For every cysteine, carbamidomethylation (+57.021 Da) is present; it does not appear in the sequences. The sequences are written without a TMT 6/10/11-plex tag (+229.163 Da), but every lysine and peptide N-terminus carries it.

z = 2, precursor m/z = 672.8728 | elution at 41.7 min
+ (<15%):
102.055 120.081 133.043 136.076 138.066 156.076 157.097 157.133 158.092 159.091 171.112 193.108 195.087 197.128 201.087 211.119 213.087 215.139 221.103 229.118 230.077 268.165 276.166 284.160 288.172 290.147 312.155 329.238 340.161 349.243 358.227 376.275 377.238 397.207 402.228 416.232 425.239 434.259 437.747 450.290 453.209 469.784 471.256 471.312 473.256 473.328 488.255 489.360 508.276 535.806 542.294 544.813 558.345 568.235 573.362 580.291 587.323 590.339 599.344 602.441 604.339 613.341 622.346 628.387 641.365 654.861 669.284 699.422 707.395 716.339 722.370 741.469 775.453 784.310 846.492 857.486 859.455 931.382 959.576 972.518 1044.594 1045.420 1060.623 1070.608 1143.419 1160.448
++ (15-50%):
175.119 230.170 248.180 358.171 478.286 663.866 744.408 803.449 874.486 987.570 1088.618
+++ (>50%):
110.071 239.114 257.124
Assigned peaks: 257.124 y2; 358.171 y3; 471.256 y4; 542.294 y5; 377.238 b1; 478.286 b2; 803.449 b5; 874.486 b6; 987.570 b7; 1088.618 b8; 613.341 b9²⁺; 102.055 y1-H2O; 239.114 y2-H2O; 340.161 y3-H2O; 1070.608 b8-H2O; 604.339 b9-H2O²⁺; 349.243 a1; 450.290 a2; 775.453 a5; 846.492 a6; 959.576 a7; 1060.623 a8; 663.866 parent-H2O²⁺; 197.128 int(PV); 201.087 int(EA); 215.139 int(LT); 229.118 int(VE); 397.207 int(PVEA); 110.071 imm(H); 120.081 imm(F); 230.170 tag ion
Proposed peptide: FTPVEALTHT (confidence 99%)
Molecular formula: C59[13C]4H98N13[15N]O18
Monoisotopic mass: 1343.7288 Da
Error: +1.7 ppm
Matched intensity: 60%
Backbone bonds with an ion: 7 of 9
Order taken from the database: P3-E5
Another precursor seems to contribute: GAISDALDNFDTDYDR (3+, m/z 672.99): 175.119 y1; 290.147 y2; 358.227 b2; 453.209 y3; 471.312 b3; 558.345 b4; 568.235 y4; 669.284 y5; 744.408 b6; 784.310 y6; 857.486 b7; 931.382 y7; 972.518 b8; 1045.420 y8; 1160.448 y9

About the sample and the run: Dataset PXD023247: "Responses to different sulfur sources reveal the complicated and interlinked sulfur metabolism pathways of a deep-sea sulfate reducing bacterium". The sample comes from Oceanidesulfovibrio marinus. Sample details: run type: fraction series; strain: CS1; material: cells. The proteins were cleaved with trypsin. Spectra were acquired by HCD fragmentation; the instrument was Q Exactive Plus.